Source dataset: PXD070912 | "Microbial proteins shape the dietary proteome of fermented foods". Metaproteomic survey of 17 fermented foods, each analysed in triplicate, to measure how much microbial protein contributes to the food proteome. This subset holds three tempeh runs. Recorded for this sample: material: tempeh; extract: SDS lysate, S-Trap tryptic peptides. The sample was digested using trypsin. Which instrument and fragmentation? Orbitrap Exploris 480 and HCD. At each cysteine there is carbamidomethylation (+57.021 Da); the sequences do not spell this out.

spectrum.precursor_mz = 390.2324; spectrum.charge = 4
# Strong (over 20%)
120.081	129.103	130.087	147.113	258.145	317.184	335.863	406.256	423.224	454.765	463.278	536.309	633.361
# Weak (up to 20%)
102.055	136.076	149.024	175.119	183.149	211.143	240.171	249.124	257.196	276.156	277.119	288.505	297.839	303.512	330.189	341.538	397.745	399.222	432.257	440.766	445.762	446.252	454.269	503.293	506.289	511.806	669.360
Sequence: KKPEKVTNPLFEK (0.99)
Mods: none | Precursor mass error: +5.0 ppm | Explained intensity: 82% | Backbone bonds with an ion: 7 of 12 | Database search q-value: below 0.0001 | Order not fixed by the main ion series: P3-T7
Marked peaks:
ion	m/z
y1	147.113
y2	276.156
y3	423.224
y4	536.309
y5	633.361
y5²⁺	317.184
b2	257.196
b2²⁺	129.103
b7²⁺	406.256
b8²⁺	463.278
b9²⁺	511.806
b9³⁺	341.538
y1-NH3	130.087
y2-H2O	258.145
b2-NH3	240.171
b7-NH3²⁺	397.745
b8-H2O²⁺	454.269
b8-NH3²⁺	454.765
b9-NH3²⁺	503.293
internal PL-CO	183.149
internal PL	211.143
internal FE-CO	249.124
internal FE	277.119
internal PEKVTN	669.360
immonium E	102.055
immonium F	120.081